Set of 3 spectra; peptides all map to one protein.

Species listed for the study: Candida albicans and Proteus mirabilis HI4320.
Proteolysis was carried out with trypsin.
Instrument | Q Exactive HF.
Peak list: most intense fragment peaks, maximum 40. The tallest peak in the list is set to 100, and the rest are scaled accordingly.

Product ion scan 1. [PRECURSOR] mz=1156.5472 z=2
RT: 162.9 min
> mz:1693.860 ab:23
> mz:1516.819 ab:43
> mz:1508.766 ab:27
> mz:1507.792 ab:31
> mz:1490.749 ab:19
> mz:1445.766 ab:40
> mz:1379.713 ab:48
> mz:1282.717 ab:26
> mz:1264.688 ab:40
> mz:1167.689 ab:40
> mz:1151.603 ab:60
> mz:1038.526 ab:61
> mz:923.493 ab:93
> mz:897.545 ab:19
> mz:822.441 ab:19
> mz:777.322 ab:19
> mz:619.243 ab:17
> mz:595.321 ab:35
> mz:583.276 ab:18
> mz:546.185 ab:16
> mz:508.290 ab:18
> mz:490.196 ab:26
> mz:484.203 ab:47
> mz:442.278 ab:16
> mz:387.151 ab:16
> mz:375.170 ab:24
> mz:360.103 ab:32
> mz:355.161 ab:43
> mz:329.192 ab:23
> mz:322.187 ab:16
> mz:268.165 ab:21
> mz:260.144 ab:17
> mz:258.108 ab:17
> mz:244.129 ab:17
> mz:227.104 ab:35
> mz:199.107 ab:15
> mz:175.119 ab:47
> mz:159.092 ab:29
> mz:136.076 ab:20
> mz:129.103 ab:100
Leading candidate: MKDDEWQDIIDTNLSSVFR (0.99)
Peak assignments: imm W (159.092), y1 (175.119), internal KD (244.129), b2 (260.144), y2 (322.187), internal DDE (360.103), b3 (375.170), b4 (490.196), y4 (508.290), internal DDEW (546.185), y5 (595.321), b5 (619.243), y7 (822.441), y8 (923.493), y9 (1038.526), y10 (1151.603), y11 (1264.688), y12 (1379.713), y13-NH3 (1490.749), y13 (1507.792), y14 (1693.860)
Another precursor seems to contribute: ITPEQEVAYDGNVLTQILGPR (2+), giving y3 (329.192), y4 (442.278), y11 (1167.689), y12 (1282.717), y14 (1516.819)

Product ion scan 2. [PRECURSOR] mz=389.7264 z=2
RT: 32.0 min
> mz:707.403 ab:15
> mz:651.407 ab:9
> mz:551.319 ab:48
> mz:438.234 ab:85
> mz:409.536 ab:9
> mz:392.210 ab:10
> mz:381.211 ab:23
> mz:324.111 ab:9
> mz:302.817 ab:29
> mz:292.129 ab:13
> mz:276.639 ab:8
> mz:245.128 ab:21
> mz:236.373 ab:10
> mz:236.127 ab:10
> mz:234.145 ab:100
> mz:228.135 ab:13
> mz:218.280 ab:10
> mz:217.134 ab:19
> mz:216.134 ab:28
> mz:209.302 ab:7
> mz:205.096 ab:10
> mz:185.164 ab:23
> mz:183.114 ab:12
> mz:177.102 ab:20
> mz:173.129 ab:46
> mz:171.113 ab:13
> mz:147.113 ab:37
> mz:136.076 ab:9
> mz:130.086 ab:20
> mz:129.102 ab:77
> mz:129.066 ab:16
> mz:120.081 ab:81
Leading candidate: AGVIGFSK (0.99)
Peak assignments: imm F (120.081), b2 (129.066), y1-H2O (129.102), y1-NH3 (130.086), y1 (147.113), internal IG (171.113), internal GF-CO (177.102), internal GF (205.096), y2-H2O (216.134), b3 (228.135), y2 (234.145), internal GFS (292.129), y3 (381.211), y4 (438.234), y5 (551.319), y7 (707.403)

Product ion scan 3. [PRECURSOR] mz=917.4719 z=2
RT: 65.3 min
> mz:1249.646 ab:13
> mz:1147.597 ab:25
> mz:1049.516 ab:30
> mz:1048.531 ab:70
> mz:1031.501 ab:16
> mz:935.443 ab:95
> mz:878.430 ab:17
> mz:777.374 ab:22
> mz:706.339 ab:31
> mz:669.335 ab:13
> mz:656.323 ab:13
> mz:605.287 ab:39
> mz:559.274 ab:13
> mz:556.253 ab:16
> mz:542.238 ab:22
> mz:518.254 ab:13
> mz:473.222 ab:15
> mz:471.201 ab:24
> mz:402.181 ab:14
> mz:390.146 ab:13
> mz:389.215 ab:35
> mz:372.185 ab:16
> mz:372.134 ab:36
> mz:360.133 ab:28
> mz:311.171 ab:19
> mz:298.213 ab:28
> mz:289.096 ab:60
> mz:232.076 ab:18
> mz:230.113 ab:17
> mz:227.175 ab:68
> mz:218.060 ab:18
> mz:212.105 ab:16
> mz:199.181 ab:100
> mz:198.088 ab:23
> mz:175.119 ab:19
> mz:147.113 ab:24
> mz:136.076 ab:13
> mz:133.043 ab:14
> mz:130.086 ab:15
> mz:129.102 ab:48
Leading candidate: LIAC[+57.0215]GATVIGTATSENGAK (0.99)
Peak assignments: y1-H2O (129.102), y1-NH3 (130.086), imm C(cam) (133.043), y1 (147.113), a2 (199.181), internal GAT-H2O (212.105), internal C[+57.0215]G (218.060), b2 (227.175), internal GAT (230.113), internal AC[+57.0215] (232.076), internal AC[+57.0215]G (289.096), b3 (298.213), internal AC[+57.0215]GA (360.133), y4-NH3 (372.185), y4 (389.215), internal C[+57.0215]GAT (390.146), internal IAC[+57.0215]G (402.181), y5 (518.254), y6 (605.287), b7-H2O (669.335), y7 (706.339), y8 (777.374), y9 (878.430), y10 (935.443), y11-NH3 (1031.501), y11 (1048.531), y12 (1147.597)

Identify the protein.
3-oxoacyl-[acyl-carrier-protein] reductase (fabG, B4ETC9, Proteus mirabilis).

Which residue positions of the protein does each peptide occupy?
LIACGATVIGTATSENGAK (25-43), MKDDEWQDIIDTNLSSVFR (98-116), AGVIGFSK (156-163).

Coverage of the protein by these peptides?
19% coverage, from 46 of 244 residues.